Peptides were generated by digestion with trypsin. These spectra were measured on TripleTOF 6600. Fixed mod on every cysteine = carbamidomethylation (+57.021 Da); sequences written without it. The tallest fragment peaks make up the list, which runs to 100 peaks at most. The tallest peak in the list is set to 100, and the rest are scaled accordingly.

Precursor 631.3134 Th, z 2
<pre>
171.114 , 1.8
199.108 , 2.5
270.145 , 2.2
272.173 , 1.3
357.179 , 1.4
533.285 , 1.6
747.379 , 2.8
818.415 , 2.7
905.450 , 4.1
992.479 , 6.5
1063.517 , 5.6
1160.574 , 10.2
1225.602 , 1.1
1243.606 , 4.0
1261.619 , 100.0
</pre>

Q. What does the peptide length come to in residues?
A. Residue count: 12.

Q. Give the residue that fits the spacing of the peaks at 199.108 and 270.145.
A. The peaks are 71.037 apart, matching alanine (A) with residue mass 71.037.

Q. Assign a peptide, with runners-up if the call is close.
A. TPASSADVFNPR
Chance of being right: 99%

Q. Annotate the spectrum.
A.
y2 272.173
y4 533.285
y6 747.379
y7 818.415
y8 905.450
y9 992.479
y10 1063.517
y11 1160.574
b2 199.108
b3 270.145
b4 357.179
a2 171.114
parent 1261.619